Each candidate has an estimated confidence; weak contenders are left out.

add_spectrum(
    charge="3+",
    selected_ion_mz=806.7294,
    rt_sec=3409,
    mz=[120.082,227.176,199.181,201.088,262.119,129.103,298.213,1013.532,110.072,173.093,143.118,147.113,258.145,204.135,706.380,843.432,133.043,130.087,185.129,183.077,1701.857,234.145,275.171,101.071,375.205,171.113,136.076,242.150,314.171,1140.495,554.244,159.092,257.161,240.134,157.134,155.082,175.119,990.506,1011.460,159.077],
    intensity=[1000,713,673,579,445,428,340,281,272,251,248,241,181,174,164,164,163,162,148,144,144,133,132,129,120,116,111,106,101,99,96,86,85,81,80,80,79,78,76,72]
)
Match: EAIFGTGAGIGYQYFHGQSTVSK
Probability: 0.90
Modified residues: none; Elemental formula: C110H160N28O34; Calculated monoisotopic mass: 2417.1652 Da; Mass error: +0.5 ppm; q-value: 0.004; Neutral mass: 2417.166 Da; Order taken from the database: E1-A2, F4-Y14, G17-V21
Fragment matches: [(120.082, "imm F"), (201.088, "b2"), (129.103, "y1-18"), (110.072, "imm H"), (173.093, "a2"), (147.113, "y1"), (706.380, "y7"), (843.432, "y8"), (130.087, "y1-17"), (183.077, "b2-18"), (234.145, "y2"), (101.071, "imm Q"), (136.076, "imm Y"), (242.150, "int AGI"), (314.171, "b3"), (990.506, "y9")]

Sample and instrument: Recorded for this sample: material: cell pellet. The peptides result from digestion with trypsin. MS used: Q Exactive.